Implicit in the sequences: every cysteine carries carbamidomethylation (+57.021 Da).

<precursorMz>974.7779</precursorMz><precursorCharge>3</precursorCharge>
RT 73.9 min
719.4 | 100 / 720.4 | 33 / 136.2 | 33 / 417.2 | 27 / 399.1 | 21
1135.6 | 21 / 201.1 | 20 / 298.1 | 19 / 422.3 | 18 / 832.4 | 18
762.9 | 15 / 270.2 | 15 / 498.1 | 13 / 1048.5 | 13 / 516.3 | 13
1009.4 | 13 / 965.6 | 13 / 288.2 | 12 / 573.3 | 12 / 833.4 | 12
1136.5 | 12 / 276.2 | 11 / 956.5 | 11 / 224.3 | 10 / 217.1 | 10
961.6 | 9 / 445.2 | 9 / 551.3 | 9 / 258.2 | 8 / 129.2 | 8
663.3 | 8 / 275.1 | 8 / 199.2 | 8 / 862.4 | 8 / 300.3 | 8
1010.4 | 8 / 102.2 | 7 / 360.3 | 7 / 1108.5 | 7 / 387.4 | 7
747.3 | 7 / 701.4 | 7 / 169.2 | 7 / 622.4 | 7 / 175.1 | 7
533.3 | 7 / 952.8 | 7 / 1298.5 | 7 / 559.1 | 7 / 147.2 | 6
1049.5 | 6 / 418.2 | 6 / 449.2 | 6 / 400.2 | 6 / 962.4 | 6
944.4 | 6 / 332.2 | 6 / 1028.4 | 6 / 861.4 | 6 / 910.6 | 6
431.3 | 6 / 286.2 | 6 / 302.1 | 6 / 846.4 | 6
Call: ESAEVFDTKGEESDVYSSEIPAEFQK at M+1
Confidence: leaning
Could also be: ESAEVYDTKGNESDVYSSEIPAEFQK, doubtful
Fragment ions, taking the likeliest candidate: a1 = 102.2; y1-H2O = 129.2; imm(Y) = 136.2; y1 = 147.2; b2 = 217.1; y2-NH3 = 258.2; b3-H2O = 270.2; y2 = 275.1; y4++ = 276.2; b3 = 288.2; y6++ = 360.3; b4-H2O = 399.1; b4-H2O isotope = 400.2; b4 = 417.2; b4 isotope = 418.2; y3 = 422.3; b5 = 516.3; y4 = 551.3; y5 = 622.4; b6 = 663.3; y6-H2O = 701.4; y6 = 719.4; y6 isotope = 720.4; b14++ = 762.9; y7 = 832.4; y7 isotope = 833.4; b8-H2O = 861.4; y8-NH3 = 944.4; y8 = 961.6; y8 isotope = 962.4; y9 = 1048.5; y9 isotope = 1049.5; y10 = 1135.6; y10 isotope = 1136.5; y11 = 1298.5

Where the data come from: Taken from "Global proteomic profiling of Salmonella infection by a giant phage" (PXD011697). Experimental condition: organism: Salmonella enterica serovar Typhimurium; material: cells; medium: M9CA medium with glucose. Cleavage enzyme: trypsin. Instrument of acquisition: Orbitrap Fusion Lumos. Expect fragment mass errors of up to 0.5 m/z.